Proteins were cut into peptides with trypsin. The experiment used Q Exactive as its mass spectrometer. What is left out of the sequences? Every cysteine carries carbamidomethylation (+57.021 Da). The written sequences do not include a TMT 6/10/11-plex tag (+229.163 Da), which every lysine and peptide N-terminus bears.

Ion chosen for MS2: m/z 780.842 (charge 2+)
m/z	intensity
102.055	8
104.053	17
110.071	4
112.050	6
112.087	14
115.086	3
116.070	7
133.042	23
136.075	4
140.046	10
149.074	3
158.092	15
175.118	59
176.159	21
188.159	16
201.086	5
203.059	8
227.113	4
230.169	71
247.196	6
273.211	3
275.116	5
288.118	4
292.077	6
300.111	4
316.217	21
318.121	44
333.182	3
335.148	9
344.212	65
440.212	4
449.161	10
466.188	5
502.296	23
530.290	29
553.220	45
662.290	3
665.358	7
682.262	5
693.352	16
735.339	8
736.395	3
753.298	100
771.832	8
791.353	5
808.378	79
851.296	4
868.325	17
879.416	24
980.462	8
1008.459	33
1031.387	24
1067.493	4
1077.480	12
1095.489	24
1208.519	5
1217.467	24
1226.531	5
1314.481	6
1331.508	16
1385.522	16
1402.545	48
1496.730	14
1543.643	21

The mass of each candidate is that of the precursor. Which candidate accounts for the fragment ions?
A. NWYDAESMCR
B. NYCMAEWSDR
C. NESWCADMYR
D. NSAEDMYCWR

A, i.e. NWYDAESMCR. Matched b and y ions by option: 17 for A, 3 for B, 3 for C and 3 for D.

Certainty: firm
Labelled peaks:
- immonium E, 102.055
- immonium M, 104.053
- immonium R-NH3, 112.087
- immonium C(cam), 133.042
- immonium Y, 136.075
- y1-NH3+, 158.092
- y1+, 175.118
- internal-AE, 201.086
- cleaved tag, 230.169
- internal-AES, 288.118
- internal-MC, 292.077
- a1+, 316.217
- y2-NH3+, 318.121
- y2+, 335.148
- b1+, 344.212
- y3-NH3+, 449.161
- y3+, 466.188
- a2+, 502.296
- b2+, 530.290
- y4+, 553.220
- a3+, 665.358
- y5+, 682.262
- b3+, 693.352
- y6+, 753.298
- precursor-H2O++, 771.832
- b4-NH3+, 791.353
- b4+, 808.378
- y7-NH3+, 851.296
- y7+, 868.325
- b5+, 879.416
- a6+, 980.462
- b6+, 1008.459
- y8+, 1031.387
- a7+, 1067.493
- b7-H2O+, 1077.480
- b7+, 1095.489
- b8-H2O+, 1208.519
- y9+, 1217.467
- b8+, 1226.531